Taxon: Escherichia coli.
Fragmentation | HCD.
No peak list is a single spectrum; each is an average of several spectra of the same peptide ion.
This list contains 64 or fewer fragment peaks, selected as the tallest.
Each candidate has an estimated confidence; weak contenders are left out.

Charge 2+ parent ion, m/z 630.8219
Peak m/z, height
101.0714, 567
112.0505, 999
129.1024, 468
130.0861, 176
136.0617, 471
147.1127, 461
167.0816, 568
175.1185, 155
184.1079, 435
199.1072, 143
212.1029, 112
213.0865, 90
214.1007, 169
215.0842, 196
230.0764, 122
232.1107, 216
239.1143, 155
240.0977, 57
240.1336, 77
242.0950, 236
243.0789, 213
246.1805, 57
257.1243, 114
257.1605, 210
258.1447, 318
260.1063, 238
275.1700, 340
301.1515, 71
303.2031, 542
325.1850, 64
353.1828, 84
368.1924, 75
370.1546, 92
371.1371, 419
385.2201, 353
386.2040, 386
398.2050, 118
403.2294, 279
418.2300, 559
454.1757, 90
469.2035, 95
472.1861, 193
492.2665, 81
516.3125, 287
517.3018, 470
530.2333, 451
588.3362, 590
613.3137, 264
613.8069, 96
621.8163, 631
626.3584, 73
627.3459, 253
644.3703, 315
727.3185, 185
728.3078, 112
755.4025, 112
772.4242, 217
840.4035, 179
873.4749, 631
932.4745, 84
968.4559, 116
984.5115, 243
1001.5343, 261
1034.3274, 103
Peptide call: QMQTQQIQQK [0.99]
Modified residues: none | Molecular formula: C51H89N17O18S | From protein: Uncharacterized protein YhhA (yhhA, P0ADX7) | Organism: Escherichia coli | Order not shown by the fragments: Q1-M2
Peak identities: 101.0714 is a1 | 129.1024 is y1-H2O | 130.0861 is y1-NH3 | 147.1127 is y1 | 232.1107 is a2 | 242.0950 is b2-H2O | 243.0789 is b2-NH3 | 257.1243 is internal QQ | 257.1605 is y2-H2O | 258.1447 is y2-NH3 | 260.1063 is b2 | 275.1700 is y2 | 370.1546 is b3-H2O | 371.1371 is b3-NH3 | 385.2201 is y3-H2O | 386.2040 is y3-NH3 | 403.2294 is y3 | 472.1861 is b4-NH3 | 492.2665 is y8-H2O++ | 516.3125 is y4 | 621.8163 is precursor-H2O++ | 627.3459 is y5-NH3 | 644.3703 is y5 | 727.3185 is b6-H2O | 728.3078 is b6-NH3 | 755.4025 is y6-NH3 | 772.4242 is y6 | 840.4035 is b7-H2O | 873.4749 is y7 | 968.4559 is b8-H2O | 984.5115 is y8-NH3 | 1001.5343 is y8